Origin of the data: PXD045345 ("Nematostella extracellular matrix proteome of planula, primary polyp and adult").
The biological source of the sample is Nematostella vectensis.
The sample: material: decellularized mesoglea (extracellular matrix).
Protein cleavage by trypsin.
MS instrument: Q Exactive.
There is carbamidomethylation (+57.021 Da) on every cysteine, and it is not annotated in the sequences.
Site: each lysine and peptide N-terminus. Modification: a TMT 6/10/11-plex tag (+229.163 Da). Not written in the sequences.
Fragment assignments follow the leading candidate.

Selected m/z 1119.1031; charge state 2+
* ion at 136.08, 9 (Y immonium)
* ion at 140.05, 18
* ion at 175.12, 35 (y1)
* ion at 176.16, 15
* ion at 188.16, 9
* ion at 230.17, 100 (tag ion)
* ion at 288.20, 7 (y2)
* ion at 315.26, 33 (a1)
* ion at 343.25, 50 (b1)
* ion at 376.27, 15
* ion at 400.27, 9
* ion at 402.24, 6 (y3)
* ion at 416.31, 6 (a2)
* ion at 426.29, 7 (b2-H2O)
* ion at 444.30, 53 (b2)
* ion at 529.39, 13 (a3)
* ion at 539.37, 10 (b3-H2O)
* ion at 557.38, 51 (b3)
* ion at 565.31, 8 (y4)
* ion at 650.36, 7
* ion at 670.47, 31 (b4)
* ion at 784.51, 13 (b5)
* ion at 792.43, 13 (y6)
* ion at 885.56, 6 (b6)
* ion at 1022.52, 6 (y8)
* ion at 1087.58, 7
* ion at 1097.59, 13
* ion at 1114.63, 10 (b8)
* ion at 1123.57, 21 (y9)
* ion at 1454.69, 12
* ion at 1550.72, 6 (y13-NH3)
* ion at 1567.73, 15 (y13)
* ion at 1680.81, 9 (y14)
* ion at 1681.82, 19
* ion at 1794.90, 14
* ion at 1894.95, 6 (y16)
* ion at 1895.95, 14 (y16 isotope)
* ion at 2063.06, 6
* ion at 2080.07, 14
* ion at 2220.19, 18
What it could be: {"LTLINTNDTTEQVYNLR": "99%"}
Explained intensity: 75%
Cleavages seen: 13 of 16
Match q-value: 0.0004
Source protein: Calponin-homology (CH) domain-containing protein (NEMVEDRAFT_v1g131745, A7STZ6)
Position in protein: 716-732
Species: Nematostella vectensis
Measured neutral mass: 2236.192 Da
Order taken from the database: N7-D8, T10-E11, Q12-V13